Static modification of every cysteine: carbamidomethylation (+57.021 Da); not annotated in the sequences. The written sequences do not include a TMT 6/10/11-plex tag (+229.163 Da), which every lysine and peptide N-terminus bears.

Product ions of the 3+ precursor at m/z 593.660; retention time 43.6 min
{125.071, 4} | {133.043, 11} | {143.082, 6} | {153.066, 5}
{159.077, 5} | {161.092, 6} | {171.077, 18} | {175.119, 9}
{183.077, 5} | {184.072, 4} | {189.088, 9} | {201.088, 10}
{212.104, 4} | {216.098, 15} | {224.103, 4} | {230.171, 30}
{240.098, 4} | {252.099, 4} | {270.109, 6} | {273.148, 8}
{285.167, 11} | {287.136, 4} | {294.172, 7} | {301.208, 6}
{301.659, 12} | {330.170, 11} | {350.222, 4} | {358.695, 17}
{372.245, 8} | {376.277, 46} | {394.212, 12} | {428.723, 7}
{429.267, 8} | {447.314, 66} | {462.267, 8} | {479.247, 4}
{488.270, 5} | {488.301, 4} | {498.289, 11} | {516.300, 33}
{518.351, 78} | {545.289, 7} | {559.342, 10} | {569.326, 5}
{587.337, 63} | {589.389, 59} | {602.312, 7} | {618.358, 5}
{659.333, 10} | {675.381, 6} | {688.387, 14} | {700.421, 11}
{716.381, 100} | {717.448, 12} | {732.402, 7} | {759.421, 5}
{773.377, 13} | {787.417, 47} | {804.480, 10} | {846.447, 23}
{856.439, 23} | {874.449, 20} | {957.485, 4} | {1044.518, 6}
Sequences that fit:
- AAGSAEASTSQAAAK (confidence 99%)
Mods: only the fixed ones; Elemental formula: C68[13C]8H129N19[15N]2O27; Calculated monoisotopic mass: 1777.9576 Da; Observed mass: 1777.958 Da
Matched peaks: 376.277 = y1 | 447.314 = y2 | 518.351 = y3 | 589.389 = y4 | 717.448 = y5 | 804.480 = y6 | 301.208 = b1 | 372.245 = b2 | 429.267 = b3 | 516.300 = b4 | 587.337 = b5 | 716.381 = b6 | 787.417 = b7 | 874.449 = b8 | 700.421 = y5-NH3 | 488.270 = y8-NH3++ | 498.289 = b4-H2O | 569.326 = b5-H2O | 856.439 = b8-H2O | 957.485 = b9-H2O | 1044.518 = b10-H2O | 488.301 = a4 | 559.342 = a5 | 688.387 = a6 | 759.421 = a7 | 143.082 = int AA | 159.077 = int SA | 161.092 = int ST-CO | 171.077 = int ST-H2O | 183.077 = int AE-H2O | 189.088 = int ST | 201.088 = int AE | 216.098 = int SQ | 287.136 = int SQA | 230.171 = whole tag

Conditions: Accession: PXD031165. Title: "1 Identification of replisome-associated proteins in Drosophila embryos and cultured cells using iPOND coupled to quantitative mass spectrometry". Sampled organism(s): Drosophila melanogaster. Experimental condition: extract: iPOND streptavidin pull-down of EdU-labelled nascent chromatin; multiplexed conditions: EdU pulse and thymidine chase replicates. The digest was prepared with trypsin. Fragmentation method: HCD.